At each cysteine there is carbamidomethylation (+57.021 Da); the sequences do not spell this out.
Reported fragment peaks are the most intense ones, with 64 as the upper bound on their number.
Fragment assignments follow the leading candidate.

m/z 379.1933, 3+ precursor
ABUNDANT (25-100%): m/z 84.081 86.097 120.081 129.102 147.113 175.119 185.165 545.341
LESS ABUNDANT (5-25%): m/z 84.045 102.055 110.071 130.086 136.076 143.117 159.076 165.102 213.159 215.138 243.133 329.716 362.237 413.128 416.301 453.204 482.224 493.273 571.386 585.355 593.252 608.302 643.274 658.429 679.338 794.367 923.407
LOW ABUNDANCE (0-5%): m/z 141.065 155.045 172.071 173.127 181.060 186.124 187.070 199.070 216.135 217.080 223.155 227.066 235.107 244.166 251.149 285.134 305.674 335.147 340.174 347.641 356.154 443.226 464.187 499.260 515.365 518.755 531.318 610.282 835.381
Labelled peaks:
y1 +K: 147.113
y3 +SK: 362.237
y4 +M: 493.273
y5 +D: 608.302
y6 +A: 679.338
y6++: 340.174
y7 +D: 794.367
y8 +E: 923.407
y9++ +L: 518.755
b2 +VL: 213.159
y1-H2O: 129.102
y1-NH3: 130.086
y8-H2O++: 453.204
a2: 185.165
immonium E-H2O: 84.045
immonium K-NH3: 84.081
immonium L/I: 86.097
immonium E: 102.055
Matches:
  VLEDADMSKK | near certain, 99%
PTMs: none; Elemental formula: C47H82N12O18S; Theoretical neutral mass: 1134.5591 Da; Matched intensity: 54%; Cleavages seen: 8 of 9; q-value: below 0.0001; Taxon: Nasonia vitripennis; Order taken from the database: S8-K9

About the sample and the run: Sample: Nasonia vitripennis. Enzyme: trypsin. Spectra were acquired on Q Exactive HF.